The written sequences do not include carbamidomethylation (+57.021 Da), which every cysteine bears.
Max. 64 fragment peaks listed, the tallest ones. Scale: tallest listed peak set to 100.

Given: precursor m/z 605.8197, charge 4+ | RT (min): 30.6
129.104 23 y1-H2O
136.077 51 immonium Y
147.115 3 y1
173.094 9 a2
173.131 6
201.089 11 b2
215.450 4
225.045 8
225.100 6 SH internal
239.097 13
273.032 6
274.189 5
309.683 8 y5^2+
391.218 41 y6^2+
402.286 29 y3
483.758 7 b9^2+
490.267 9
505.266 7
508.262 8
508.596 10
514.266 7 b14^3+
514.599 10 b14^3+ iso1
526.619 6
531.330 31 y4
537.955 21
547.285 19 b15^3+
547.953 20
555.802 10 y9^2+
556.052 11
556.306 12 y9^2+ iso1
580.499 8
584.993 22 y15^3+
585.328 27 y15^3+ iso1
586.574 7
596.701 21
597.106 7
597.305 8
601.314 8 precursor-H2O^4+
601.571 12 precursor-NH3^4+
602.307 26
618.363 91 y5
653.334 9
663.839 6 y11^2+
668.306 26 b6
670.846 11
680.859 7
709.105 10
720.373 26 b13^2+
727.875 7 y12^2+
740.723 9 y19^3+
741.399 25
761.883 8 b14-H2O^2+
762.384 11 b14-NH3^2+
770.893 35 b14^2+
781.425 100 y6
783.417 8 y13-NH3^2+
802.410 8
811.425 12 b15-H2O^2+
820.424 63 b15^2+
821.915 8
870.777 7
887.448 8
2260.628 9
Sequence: AESHKDLGKKDTETVYSEVRK
Estimated confidence: 99%
Chemical formula: C103H170N30O37; Theoretical neutral mass: 2419.2343 Da; Error: +6.3 ppm; Share of listed intensity explained: 71%; Backbone bonds with an ion: 12 of 20; Protein: Platelet endothelial cell adhesion molecule (PECAM1, P16284); Residues: 698-718; Precursor neutral mass: 2419.250 Da

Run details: In terms of species, the sample is from Homo sapiens. How were the ions fragmented? By HCD.